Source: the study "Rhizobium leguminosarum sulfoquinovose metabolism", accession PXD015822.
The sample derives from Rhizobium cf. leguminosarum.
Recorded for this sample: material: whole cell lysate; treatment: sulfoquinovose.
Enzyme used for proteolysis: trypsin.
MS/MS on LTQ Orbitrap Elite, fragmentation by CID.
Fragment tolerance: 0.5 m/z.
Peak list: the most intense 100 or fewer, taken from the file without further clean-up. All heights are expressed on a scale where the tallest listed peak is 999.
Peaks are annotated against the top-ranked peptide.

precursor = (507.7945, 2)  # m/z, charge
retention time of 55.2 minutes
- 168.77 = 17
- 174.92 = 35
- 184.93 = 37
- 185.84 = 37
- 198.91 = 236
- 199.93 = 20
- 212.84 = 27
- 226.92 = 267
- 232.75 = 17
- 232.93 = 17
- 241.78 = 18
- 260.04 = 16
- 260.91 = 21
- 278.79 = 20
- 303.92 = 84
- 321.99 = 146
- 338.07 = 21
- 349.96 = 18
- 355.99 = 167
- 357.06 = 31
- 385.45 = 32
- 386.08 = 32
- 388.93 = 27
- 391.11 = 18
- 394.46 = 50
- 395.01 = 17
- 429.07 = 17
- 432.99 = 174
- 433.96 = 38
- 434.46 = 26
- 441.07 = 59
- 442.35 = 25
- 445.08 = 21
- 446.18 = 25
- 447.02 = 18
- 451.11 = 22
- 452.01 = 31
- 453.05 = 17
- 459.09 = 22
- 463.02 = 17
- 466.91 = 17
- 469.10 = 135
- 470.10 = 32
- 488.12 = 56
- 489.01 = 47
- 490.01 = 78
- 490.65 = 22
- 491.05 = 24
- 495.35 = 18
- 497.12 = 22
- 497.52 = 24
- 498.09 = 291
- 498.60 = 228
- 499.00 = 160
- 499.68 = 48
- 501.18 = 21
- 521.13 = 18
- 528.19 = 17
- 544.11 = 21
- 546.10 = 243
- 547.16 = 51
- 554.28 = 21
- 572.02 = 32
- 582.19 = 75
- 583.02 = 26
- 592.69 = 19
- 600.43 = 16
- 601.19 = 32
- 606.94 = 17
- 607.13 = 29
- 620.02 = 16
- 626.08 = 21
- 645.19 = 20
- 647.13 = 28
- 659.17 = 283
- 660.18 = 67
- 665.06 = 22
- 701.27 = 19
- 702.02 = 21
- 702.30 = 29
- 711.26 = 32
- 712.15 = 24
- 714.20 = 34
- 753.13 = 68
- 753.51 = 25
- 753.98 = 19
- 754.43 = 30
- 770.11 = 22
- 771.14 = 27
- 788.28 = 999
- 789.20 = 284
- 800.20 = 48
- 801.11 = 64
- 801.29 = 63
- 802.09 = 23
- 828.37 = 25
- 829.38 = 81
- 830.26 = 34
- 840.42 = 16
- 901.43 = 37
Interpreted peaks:
174.92 y1 +R
303.92 y2 +E
432.99 y3 +E
546.10 y4 +I
659.17 y5 +I
788.28 y6 +E
226.92 b2 +LI
355.99 b3 +E
469.10 b4 +I
582.19 b5 +I
711.26 b6 +E
338.07 b3-H2O
198.91 a2
498.60 precursor-H2O++
357.06 b3 13C
433.96 y3 13C
470.10 b4 13C
547.16 y4 13C
583.02 b5 13C
660.18 y5 13C
789.20 y6 13C
Interpretation: LIEIIEER
Match probability: 0.65
Lower-ranked matches: LIELIEER, probability 0.30
These differ only by I and L, which have the same mass.